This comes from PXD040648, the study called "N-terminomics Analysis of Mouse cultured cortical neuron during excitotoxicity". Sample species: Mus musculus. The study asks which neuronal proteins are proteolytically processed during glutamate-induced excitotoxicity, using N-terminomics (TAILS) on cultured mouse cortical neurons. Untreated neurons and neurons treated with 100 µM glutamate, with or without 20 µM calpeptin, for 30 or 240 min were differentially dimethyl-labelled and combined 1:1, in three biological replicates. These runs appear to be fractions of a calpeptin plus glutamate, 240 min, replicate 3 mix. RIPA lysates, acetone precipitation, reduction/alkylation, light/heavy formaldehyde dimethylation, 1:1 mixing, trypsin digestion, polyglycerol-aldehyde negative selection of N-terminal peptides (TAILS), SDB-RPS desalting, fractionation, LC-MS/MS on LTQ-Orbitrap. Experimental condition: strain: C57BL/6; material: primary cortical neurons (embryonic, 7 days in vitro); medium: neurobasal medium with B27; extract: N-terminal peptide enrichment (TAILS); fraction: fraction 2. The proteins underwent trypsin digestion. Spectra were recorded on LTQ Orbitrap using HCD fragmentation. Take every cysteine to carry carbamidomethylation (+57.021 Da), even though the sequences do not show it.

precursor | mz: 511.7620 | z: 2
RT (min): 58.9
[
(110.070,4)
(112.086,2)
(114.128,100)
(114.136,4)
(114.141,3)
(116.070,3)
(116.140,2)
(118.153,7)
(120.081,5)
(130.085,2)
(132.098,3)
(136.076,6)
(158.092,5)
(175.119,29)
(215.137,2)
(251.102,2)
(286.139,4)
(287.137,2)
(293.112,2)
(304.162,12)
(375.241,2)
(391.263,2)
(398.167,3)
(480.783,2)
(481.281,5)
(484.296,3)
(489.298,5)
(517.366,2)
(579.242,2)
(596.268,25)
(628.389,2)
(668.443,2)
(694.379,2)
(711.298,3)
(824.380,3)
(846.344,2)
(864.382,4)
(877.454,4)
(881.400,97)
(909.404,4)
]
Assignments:
175.12,y1+ +R
304.16,y2+ +E
596.27,y4+ +YE
711.30,y5+ +D
824.38,y6+ +L
881.40,y7+ +G
158.09,y1-NH3+
287.14,y2-NH3+
579.24,y4-NH3+
864.38,y7-NH3+
114.13,a1+
286.14,int(GLD)
293.11,int(YE)
112.09,imm. R-NH3
136.08,imm. Y
Leading candidate: [Dimethyl]-LGLDYEER
Certainty: 90%
Other candidates: none
PTMs: dimethylation on the N-terminus; Matched intensity: 79%; Backbone bonds with an ion: 6 of 7; Protein match: Prohibitin-2 (Phb2, O35129); Organism: Mus musculus; Order taken from the database: Y5-E6